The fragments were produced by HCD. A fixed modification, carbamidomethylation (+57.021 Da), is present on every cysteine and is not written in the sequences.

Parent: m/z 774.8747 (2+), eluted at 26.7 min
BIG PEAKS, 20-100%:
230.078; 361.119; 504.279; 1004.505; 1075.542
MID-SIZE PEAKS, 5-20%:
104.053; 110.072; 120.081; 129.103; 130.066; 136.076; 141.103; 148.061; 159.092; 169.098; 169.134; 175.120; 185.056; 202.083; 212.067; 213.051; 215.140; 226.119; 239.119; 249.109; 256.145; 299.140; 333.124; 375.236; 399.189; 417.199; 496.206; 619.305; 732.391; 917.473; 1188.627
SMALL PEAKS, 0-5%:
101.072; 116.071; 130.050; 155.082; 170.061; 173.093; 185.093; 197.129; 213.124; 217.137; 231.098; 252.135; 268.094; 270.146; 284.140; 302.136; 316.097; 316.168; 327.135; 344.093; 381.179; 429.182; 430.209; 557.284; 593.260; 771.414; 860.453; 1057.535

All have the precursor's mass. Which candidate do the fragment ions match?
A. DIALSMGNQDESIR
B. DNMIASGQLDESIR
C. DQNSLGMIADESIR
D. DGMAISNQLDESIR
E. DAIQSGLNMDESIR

Answer B: DNMIASGQLDESIR.

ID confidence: very strong
Assignments: 230.078 (b2), 1075.542 (y10), 361.119 (b3), 1004.505 (y9), 504.279 (y4), 917.473 (y8), 175.120 (y1), 1188.627 (y11), 212.067 (b2-18), 104.053 (imm(M)), 375.236 (y3), 202.083 (a2), 333.124 (a3), 619.305 (y5), 732.391 (y6), 213.051 (b2-17), 1057.535 (y10-18), 344.093 (b3-17), 101.072 (imm(Q)), 860.453 (y7), 316.168 (int(MIA))